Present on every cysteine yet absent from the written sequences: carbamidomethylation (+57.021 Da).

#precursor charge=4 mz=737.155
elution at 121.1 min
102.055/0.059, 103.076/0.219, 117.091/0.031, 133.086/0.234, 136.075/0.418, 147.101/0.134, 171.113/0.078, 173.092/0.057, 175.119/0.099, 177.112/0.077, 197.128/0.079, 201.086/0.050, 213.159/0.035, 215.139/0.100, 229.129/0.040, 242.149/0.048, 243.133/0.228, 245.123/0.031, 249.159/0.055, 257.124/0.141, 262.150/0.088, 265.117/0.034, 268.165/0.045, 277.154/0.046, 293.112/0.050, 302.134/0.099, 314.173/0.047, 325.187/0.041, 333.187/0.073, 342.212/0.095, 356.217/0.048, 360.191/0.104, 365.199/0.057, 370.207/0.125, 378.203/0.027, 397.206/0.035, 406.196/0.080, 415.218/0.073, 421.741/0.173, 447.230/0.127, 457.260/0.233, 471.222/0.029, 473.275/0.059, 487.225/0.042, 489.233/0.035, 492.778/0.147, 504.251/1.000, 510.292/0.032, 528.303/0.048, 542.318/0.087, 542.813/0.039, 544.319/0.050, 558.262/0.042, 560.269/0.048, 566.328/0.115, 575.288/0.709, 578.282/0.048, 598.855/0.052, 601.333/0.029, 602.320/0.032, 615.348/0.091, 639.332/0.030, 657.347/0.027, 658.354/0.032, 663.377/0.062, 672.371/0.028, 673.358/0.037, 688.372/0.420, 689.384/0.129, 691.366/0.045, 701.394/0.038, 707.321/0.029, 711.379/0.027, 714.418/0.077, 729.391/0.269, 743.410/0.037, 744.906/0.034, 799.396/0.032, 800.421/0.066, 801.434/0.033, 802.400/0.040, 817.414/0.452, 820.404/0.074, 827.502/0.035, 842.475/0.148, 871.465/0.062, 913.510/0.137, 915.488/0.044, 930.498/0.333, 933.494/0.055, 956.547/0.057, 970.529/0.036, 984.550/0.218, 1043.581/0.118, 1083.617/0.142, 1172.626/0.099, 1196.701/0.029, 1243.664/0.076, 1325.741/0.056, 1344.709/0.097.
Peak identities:
  102.055 imm E
  136.075 imm Y
  171.113 b2+
  173.092 internal-TA
  175.119 y1+
  197.128 internal-PV
  201.086 internal-AE
  213.159 internal-VL
  215.139 internal-LT
  242.149 b3+
  243.133 internal-LE
  245.123 y2-NH3+
  249.159 internal-YL-CO
  257.124 internal-GAGA
  262.150 y2+
  265.117 internal-EY-CO
  268.165 internal-APV
  277.154 internal-YL
  293.112 internal-EY
  302.134 internal-TAE
  314.173 internal-AEI
  325.187 internal-GAPV
  333.187 y3+
  342.212 a5+
  356.217 internal-EIL
  360.191 internal-PVY
  370.207 b5+
  378.203 internal-YLT
  406.196 internal-LEY
  415.218 internal-LTAE
  447.230 y4+
  473.275 internal-PVYL
  487.225 y5-NH3+
  504.251 y5+
  558.262 y6-NH3+
  566.328 b7+
  575.288 y6+
  615.348 internal-PVYLAA
  688.372 y7+
  701.394 a8+
  711.379 b8-H2O+
  729.391 b8+
  799.396 y8-H2O+
  817.414 y8+
  842.475 b9+
  913.510 b10+
  930.498 y9+
  984.550 b11+
  1043.581 y10+
  1083.617 b12+
  1172.626 y11+
  1196.701 b13+
  1243.664 y12+
  1325.741 b14+
  1344.709 y13+
Match: IGAGAPVYLAAVLEYLTAEILELAGNASR (prob. 99%)
Modifications: none; Calculated monoisotopic mass: 2944.5910 Da; Bond coverage: 24 of 28; Source protein: Histone H2A type 1-A (H2AC1, Q96QV6); Residues: 44-72; Measured neutral mass: 2944.591 Da

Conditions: Material from Homo sapiens was analysed. Digested with trypsin. The fragmentation method was HCD.